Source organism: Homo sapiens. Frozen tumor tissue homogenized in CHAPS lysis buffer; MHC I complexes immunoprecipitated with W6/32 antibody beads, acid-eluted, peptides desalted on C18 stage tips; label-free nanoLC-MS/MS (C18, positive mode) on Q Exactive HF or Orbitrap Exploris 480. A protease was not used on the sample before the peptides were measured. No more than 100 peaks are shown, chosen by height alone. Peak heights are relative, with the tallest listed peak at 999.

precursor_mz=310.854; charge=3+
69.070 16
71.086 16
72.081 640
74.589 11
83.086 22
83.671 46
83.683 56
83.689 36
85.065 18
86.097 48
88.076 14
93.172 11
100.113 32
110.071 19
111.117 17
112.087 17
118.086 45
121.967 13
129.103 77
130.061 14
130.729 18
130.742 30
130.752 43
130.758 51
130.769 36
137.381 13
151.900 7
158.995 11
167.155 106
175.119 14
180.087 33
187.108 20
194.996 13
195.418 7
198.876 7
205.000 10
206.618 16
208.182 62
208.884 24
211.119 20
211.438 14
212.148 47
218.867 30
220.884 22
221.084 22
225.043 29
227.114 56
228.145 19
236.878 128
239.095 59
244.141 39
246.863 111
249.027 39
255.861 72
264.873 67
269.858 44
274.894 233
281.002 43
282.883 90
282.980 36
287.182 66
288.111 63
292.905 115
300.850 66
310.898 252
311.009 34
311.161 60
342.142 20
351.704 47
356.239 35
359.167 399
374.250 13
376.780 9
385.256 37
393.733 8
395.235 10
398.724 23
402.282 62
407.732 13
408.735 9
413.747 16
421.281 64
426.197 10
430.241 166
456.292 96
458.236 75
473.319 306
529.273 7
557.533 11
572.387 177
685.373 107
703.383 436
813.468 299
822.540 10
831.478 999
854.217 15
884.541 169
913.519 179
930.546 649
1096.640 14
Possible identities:
#1 SRDVARKV (99%)
PTMs: none | Cleavages seen: 6 of 7 | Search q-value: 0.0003 | Protein: Oxysterol-binding protein 1 (OSBP, P22059) | Position in protein: 620-627 | Precursor neutral mass: 929.540 Da
Peak identities:
930.546,prec
72.081,imm V
359.167,b3
473.319,y4
813.468,b7
572.387,y5
430.241,a4
685.373,b6
456.292,y4-17
458.236,b4
402.282,y3
227.114,b2-17
118.086,y1
244.141,b2
385.256,y3-17
356.239,int(ARK)
180.087,b3^2
398.724,b7-17^2
342.142,b3-17
112.087,imm R-17
413.747,y7-17^2
529.273,b5